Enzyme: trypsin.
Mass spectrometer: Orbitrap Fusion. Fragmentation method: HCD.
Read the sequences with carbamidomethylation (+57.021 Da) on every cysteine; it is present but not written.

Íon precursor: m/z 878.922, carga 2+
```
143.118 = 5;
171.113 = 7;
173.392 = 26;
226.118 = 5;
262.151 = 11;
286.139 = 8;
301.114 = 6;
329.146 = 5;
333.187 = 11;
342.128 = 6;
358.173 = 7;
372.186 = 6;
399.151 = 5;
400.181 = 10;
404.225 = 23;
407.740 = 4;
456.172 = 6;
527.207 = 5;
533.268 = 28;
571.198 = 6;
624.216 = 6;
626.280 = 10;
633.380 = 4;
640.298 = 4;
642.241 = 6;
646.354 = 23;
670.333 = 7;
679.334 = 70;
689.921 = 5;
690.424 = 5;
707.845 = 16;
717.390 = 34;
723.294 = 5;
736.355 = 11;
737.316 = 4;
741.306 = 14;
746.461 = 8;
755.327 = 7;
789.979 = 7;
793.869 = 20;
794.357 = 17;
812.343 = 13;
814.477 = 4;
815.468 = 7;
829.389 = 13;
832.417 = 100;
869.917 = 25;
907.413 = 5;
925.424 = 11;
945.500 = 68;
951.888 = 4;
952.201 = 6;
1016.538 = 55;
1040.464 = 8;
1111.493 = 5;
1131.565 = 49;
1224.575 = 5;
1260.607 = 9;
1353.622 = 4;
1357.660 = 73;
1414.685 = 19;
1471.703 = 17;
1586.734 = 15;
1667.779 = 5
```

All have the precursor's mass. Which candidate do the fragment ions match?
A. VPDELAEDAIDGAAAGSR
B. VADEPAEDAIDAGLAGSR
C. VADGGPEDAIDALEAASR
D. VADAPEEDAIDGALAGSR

Select C (VADGGPEDAIDALEAASR).

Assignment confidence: near certain
Marked peaks: 143.118 a2; 171.113 b2; 262.151 y2; 286.139 b3; 301.114 int(ADGG); 333.187 y3; 342.128 int(PED); 372.186 a5; 399.151 int(GPED); 400.181 b5; 404.225 y4; 533.268 y5; 626.280 b7; 646.354 y6; 670.333 y13-H2O++; 679.334 y13++; 707.845 y14++; 717.390 y7; 723.294 b8-H2O; 736.355 y15++; 741.306 b8; 793.869 y16++; 812.343 b9; 829.389 y17++; 832.417 y8; 869.917 precursor-H2O++; 907.413 b10-H2O; 925.424 b10; 945.500 y9; 1016.538 y10; 1111.493 b12; 1131.565 y11; 1224.575 b13; 1260.607 y12; 1353.622 b14; 1357.660 y13; 1414.685 y14; 1471.703 y15; 1586.734 y16